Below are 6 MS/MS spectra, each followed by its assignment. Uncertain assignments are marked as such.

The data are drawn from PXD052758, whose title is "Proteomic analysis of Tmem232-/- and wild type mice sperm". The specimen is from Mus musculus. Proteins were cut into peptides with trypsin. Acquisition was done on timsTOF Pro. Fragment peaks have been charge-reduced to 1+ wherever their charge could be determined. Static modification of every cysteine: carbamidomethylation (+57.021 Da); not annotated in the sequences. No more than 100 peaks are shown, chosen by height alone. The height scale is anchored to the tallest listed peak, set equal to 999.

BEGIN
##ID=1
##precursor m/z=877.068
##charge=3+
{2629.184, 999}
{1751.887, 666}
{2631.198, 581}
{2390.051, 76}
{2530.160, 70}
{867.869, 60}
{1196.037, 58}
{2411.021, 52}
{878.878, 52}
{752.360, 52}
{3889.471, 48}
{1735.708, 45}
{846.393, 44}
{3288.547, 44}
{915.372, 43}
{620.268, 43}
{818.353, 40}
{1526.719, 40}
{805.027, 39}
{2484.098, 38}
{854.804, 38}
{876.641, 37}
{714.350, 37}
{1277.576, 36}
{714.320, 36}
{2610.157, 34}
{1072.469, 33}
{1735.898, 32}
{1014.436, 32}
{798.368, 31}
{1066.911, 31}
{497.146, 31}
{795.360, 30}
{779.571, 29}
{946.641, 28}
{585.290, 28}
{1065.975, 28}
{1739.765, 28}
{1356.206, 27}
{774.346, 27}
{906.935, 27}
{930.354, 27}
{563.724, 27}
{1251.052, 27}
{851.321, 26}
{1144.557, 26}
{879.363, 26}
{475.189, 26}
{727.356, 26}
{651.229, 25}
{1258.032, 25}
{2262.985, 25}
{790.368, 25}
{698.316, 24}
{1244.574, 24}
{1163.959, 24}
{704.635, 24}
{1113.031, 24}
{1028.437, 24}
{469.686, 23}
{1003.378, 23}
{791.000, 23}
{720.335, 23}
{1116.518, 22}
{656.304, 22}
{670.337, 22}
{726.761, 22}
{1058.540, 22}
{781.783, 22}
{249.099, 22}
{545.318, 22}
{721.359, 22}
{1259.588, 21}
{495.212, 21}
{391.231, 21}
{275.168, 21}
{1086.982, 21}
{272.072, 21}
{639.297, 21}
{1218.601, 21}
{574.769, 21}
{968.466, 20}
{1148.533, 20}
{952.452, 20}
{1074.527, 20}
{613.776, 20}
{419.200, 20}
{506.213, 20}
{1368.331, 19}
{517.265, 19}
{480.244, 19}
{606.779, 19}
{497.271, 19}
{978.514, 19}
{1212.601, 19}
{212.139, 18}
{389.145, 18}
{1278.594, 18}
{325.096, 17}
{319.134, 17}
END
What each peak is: 1148.533 (y10), 574.769 (y10^2+), 1277.576 (y11), 639.297 (y11^2+), 906.935 (y16^2+), 2390.051 (y20), 497.271 (b4), 506.213 (b8^2+), 563.724 (b9^2+), 620.268 (b10^2+), 1259.588 (y11-H2O), 480.244 (b4-NH3), 212.139 (a2), 2629.184 (parent)
Call: [Delta:H(2)C(2)]-VNKECCHGDLLECADDRAELAK (speculative)
Neutral mass: 2628.182 Da

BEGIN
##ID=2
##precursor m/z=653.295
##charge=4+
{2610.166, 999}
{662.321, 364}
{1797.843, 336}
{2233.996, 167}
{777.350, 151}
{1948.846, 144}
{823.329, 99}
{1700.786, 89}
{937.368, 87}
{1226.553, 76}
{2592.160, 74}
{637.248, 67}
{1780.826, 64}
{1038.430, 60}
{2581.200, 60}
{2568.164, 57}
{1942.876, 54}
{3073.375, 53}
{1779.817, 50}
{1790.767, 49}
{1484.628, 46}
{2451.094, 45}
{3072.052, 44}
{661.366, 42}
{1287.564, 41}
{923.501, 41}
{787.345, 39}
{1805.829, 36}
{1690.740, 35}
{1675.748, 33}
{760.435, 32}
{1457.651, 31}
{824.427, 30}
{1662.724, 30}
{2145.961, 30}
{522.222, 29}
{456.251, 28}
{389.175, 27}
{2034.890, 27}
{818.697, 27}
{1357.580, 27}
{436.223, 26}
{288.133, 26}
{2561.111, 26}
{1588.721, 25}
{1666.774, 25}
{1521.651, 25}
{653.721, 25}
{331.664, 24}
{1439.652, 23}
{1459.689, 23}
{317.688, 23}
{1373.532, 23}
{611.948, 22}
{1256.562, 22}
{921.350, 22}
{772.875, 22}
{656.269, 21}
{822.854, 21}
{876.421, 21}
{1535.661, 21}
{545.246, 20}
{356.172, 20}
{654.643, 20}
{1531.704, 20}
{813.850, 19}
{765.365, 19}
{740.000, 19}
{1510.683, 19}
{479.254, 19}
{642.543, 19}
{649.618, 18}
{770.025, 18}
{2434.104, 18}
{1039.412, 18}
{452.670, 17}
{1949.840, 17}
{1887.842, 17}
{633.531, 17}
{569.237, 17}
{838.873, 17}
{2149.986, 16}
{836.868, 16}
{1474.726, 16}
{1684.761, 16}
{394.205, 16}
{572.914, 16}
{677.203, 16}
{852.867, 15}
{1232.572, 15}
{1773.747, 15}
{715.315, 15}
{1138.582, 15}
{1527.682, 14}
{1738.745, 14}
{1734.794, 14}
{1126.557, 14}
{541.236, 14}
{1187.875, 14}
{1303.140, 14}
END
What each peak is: 436.223 (y3), 662.321 (y5), 331.664 (y5^2+), 777.350 (y6), 389.175 (y6^2+), 876.421 (y7), 1126.557 (y9), 765.365 (y12^2+), 1666.774 (y13), 649.618 (y15^3+), 2233.996 (y18), 1226.553 (y20^2+), 541.236 (b10^2+), 1484.628 (b13), 611.948 (b16^3+), 1948.846 (b17), 2434.104 (y20-H2O), 288.133 (b3-H2O), 2610.166 (parent), 1949.840 (b17 iso1)
Call: GTFASLSELHCDKLHVDPENFR, carrying a calcium ion in place of two protons (+37.947 Da) at an undetermined site (good)
Neutral mass: 2609.151 Da

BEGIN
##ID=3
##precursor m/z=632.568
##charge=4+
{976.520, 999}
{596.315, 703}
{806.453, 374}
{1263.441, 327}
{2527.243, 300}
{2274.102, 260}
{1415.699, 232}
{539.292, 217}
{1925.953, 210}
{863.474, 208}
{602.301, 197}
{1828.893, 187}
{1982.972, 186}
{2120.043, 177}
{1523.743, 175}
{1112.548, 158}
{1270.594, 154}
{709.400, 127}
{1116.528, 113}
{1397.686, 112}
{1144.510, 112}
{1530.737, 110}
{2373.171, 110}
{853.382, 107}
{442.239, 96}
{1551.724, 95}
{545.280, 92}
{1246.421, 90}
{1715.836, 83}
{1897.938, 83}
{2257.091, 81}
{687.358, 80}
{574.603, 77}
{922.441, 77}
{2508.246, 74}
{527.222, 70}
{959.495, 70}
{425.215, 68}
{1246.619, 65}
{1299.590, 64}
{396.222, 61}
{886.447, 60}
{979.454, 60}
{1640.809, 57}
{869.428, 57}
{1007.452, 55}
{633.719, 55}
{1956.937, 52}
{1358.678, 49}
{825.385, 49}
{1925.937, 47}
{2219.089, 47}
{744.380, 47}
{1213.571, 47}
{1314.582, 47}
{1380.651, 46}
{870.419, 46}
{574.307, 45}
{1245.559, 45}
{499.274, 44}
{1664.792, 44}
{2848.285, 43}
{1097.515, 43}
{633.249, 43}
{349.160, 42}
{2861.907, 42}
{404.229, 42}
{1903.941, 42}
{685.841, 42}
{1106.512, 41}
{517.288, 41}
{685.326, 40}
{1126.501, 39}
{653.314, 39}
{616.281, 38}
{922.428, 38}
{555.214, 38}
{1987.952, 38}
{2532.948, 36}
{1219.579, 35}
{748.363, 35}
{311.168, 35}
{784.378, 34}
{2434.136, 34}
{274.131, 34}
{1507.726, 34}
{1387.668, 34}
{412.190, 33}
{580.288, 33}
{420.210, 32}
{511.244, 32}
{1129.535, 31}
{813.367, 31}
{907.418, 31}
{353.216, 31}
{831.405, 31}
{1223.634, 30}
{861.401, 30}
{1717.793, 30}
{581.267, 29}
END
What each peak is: 442.239 (y4), 539.292 (y5), 596.315 (y6), 709.400 (y7), 806.453 (y8), 863.474 (y9), 976.520 (y10), 1358.678 (y14), 1415.699 (y15), 1530.737 (y16), 1715.836 (y18), 1828.893 (y19), 1925.953 (y20), 1982.972 (y21), 2120.043 (y22), 2274.102 (y24), 2373.171 (y25), 311.168 (b4), 545.280 (b6), 602.301 (b7), 869.428 (b10), 1112.548 (b12), 1551.724 (b17), 1664.792 (b18), 861.401 (b19^2+), 574.603 (b19^3+), 425.215 (y4-NH3), 959.495 (y10-NH3), 1397.686 (y15-H2O), 1640.809 (y17-H2O), 2257.091 (y24-NH3), 517.288 (a6), 574.307 (a7), 1523.743 (a17), 2527.243 (parent), 349.160 (GPHG internal), 396.222 (PP[Oxidation]GK internal)
Call: GPVGPHGPP[Oxidation]GKDGTSGHP[Oxidation]GPIGPP[Oxidation]GPR (fair)
Neutral mass: 2526.243 Da

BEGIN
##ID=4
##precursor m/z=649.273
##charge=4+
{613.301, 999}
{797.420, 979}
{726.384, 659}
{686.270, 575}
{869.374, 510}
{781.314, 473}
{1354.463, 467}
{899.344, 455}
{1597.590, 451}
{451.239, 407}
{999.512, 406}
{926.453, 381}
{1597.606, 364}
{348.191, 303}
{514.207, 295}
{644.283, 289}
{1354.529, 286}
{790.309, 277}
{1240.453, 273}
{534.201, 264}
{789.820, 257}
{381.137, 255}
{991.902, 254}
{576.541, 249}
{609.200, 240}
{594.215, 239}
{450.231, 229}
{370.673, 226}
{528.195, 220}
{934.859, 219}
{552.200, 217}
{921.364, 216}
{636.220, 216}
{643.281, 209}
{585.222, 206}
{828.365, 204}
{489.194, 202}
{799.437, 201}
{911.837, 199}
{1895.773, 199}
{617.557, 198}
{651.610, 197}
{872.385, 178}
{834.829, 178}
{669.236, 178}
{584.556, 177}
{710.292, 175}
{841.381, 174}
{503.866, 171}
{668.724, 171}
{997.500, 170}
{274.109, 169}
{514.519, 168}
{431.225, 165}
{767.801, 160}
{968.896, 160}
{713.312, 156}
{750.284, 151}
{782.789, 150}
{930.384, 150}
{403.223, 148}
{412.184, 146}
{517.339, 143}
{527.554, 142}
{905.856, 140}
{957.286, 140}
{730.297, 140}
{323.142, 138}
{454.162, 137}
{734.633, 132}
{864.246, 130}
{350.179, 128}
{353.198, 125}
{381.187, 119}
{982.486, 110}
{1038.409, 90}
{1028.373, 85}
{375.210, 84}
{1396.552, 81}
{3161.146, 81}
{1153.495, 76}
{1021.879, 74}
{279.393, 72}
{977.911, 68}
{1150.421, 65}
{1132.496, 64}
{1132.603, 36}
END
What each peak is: 450.231 (y4), 613.301 (y5), 726.384 (y6), 797.420 (y7), 926.453 (y8), 997.500 (y9), 789.820 (y14^2+), 381.187 (b4), 643.281 (b6), 370.673 (b7^2+), 869.374 (b8), 585.222 (b10^2+), 1240.453 (b11), 1597.590 (b14), 834.829 (b15^2+), 899.344 (b16^2+), 934.859 (b17^2+), 781.314 (y14-NH3^2+), 669.236 (b12-NH3^2+), 841.381 (a8), 348.191 (ALY internal), 489.194 (DFPE internal)
Call: GSVHDFPEFDANQDAEALYTAMK plus a calcium ion in place of two protons (+37.947 Da), site not determined (good)
Neutral mass: 2593.063 Da

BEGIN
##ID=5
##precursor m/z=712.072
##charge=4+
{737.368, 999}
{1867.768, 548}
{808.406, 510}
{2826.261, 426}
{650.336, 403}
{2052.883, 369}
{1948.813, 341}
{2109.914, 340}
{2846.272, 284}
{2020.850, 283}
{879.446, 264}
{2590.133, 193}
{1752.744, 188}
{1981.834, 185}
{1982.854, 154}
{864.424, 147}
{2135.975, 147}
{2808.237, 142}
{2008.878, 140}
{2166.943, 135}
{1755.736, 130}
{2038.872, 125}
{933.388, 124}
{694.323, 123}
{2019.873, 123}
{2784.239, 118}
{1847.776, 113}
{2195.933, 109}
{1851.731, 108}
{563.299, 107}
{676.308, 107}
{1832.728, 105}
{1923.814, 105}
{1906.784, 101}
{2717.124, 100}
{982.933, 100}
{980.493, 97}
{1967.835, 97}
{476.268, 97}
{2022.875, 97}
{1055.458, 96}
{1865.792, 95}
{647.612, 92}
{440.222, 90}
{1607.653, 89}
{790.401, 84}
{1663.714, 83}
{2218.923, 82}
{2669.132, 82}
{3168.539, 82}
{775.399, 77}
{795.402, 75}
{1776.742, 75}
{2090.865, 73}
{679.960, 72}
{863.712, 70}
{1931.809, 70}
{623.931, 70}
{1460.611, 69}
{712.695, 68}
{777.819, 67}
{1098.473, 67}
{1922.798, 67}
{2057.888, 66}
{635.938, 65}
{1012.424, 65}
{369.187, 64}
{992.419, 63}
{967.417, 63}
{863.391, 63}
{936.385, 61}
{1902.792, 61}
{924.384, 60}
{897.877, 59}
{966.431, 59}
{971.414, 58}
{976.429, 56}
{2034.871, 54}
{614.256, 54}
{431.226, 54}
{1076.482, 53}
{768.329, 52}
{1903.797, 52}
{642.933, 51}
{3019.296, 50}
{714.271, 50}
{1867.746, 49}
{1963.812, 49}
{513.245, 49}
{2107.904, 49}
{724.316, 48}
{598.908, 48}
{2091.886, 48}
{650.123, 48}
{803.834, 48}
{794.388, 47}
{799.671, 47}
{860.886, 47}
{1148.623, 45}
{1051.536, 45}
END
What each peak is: 476.268 (y4), 563.299 (y5), 650.336 (y6), 737.368 (y7), 369.187 (y7^2+), 808.406 (y8), 879.446 (y9), 440.222 (y9^2+), 980.493 (y10), 1051.536 (y11), 803.834 (y15^2+), 1981.834 (y18), 2052.883 (y19), 1076.482 (y20^2+), 694.323 (b5), 864.424 (b7), 1663.714 (b13), 897.877 (b14^2+), 1865.792 (b15), 933.388 (b15^2+), 2195.933 (b19), 1098.473 (b19^2+), 790.401 (y8-H2O), 431.226 (y9-H2O^2+), 1851.731 (y17-NH3), 1963.812 (y18-H2O), 2034.871 (y19-H2O), 513.245 (b4-H2O), 676.308 (b5-H2O), 1776.742 (b14-H2O), 1847.776 (b15-H2O), 924.384 (b15-H2O^2+), 1948.813 (b16-H2O), 2019.873 (b17-H2O), 2020.850 (b17-NH3), 2090.865 (b18-H2O), 1982.854 (y18 iso1), 2091.886 (b18-H2O iso1)
Call: EKLCYVALDFEQEMATAASSSSLEK plus a potassium ion in place of a proton (+37.956 Da), site not determined (good)
Neutral mass: 2844.259 Da

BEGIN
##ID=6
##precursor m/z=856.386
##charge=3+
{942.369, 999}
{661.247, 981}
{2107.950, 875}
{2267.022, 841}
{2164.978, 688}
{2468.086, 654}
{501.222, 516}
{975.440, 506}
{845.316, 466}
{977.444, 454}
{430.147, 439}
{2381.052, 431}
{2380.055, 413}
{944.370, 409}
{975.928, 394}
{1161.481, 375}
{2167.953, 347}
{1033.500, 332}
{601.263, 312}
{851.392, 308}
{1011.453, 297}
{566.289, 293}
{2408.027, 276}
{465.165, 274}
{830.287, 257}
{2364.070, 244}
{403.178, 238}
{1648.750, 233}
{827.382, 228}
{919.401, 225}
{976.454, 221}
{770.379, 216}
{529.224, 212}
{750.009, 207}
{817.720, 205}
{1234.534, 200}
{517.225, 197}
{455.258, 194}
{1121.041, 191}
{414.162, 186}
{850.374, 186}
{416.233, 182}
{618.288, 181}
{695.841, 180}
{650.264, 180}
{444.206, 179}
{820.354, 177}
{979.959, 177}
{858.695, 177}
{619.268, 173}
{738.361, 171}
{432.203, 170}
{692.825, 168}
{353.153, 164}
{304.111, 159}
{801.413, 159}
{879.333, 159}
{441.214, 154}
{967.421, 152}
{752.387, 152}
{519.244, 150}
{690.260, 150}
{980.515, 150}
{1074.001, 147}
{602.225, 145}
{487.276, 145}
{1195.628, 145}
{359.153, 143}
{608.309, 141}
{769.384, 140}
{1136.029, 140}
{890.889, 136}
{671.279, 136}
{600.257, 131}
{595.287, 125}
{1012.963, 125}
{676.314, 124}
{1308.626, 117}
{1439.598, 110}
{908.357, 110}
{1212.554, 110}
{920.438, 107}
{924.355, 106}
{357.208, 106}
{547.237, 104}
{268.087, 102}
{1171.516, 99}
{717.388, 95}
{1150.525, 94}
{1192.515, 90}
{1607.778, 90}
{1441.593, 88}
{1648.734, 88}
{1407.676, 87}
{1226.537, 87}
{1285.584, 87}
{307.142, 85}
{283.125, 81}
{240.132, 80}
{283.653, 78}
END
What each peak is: 307.142 (y2), 444.206 (y3), 501.222 (y4), 661.247 (y5), 944.370 (y7), 975.440 (y16^2+), 2107.950 (y18), 2164.978 (y19), 2468.086 (y22), 1234.534 (y22^2+), 403.178 (b4), 547.237 (b6), 1074.001 (y19-H2O^2+), 2364.070 (y21-NH3), 529.224 (b6-H2O), 600.257 (b7-H2O), 770.379 (b9-H2O), 850.374 (parent-H2O^3+), 304.111 (SDT internal)
Call: VSDTGSAGLM[Oxidation]LVE[Dehydrated]FFAPWCGHCK (fair)
Neutral mass: 2566.136 Da